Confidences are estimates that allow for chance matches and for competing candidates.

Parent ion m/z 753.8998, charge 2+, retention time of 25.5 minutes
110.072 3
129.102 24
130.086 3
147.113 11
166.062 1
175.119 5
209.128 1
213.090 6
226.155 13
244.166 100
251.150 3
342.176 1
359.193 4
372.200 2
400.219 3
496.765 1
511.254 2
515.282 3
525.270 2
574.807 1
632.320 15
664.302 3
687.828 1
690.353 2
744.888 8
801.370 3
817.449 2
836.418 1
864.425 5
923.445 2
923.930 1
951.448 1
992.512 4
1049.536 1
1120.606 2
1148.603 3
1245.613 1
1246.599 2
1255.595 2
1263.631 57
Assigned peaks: y1-H2O at 129.102 | y1-NH3 at 130.086 | y1 at 147.113 | y2-H2O at 226.155 | y2 at 244.166 | y3 at 359.193 | b3 at 372.200 | internal KGVD at 400.219 | b8(2+) at 496.765 | y5 at 515.282 | b9(2+) at 525.270 | b10(2+) at 574.807 | b11(2+) at 632.320 | b5 at 664.302 | p-H2O(2+) at 744.888 | b7 at 864.425 | b8 at 992.512 | b9 at 1049.536 | a10 at 1120.606 | b10 at 1148.603 | b11-H2O at 1245.613 | b11-NH3 at 1246.599 | b11 at 1263.631
Top hit: SQRYESLKGVDPK
How sure: confident, 99%
Molecular formula: C65H107N19O22
Calculated mass: 1505.7838 Da
Precursor mass error: +0.8 ppm
Intensity explained: 88%
Bond coverage: 8 of 12

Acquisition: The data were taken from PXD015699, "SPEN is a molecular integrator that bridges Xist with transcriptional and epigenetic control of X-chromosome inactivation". Taxon: Mus musculus. Sample conditions: material: nuclear extract; extract: GFP-trap immunoprecipitate. For digestion, trypsin was used. Instrument = Q Exactive HF-X; fragmentation = HCD.